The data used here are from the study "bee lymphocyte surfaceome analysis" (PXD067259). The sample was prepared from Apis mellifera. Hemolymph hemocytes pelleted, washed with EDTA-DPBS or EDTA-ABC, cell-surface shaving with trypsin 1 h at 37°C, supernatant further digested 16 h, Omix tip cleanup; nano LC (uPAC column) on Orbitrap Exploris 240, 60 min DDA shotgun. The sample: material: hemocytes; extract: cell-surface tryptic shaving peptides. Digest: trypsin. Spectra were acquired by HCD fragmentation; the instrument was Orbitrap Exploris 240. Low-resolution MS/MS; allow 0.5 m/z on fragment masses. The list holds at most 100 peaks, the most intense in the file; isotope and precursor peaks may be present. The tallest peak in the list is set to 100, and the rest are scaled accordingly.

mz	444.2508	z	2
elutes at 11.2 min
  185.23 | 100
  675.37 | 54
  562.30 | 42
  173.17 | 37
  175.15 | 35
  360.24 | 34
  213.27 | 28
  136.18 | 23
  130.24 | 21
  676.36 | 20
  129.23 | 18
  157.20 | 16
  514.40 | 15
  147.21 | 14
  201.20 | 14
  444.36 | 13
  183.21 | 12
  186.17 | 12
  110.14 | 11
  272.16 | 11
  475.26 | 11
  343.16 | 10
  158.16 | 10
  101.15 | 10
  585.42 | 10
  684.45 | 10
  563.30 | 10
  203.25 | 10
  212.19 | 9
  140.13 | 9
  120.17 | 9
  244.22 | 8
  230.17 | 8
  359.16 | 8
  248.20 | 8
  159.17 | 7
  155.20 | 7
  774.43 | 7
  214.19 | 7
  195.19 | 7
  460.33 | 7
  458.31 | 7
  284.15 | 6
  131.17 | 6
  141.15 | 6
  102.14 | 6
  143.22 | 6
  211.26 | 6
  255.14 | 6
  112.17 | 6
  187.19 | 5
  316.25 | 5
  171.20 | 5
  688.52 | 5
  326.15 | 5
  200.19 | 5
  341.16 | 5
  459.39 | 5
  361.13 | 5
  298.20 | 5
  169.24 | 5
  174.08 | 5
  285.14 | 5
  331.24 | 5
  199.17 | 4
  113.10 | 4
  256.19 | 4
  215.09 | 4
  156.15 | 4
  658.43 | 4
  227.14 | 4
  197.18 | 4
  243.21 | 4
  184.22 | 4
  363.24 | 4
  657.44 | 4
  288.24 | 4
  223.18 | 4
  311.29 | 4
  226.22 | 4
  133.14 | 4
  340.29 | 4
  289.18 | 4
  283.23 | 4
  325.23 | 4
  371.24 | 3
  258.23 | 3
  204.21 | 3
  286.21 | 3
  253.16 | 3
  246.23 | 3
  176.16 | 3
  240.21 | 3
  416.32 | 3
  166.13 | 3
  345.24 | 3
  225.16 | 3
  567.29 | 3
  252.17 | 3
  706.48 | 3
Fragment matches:
ion	m/z
y_1 +R	175.15
y_3 +AN	360.24
y_4 +D	475.26
y_5 +S	562.30
y_6 +I	675.37
y_7 +V	774.43
b_2 +LV	213.27
y_1-H2O	157.20
y_2-NH3	272.16
y_3-NH3	343.16
b_2-H2O	195.19
a_2	185.23
y_3+i	361.13
y_5+i	563.30
y_6+i	676.36
Top candidate: LVISDANR
Conf.: 99%
Other contenders: none in contention
PTMs: none
Chemical formula: C37H66N12O13
Explained intensity: 40%
Protein's organism: Apis mellifera
Neutral mass: 886.487 Da
Stretches of unproven order: A6-N7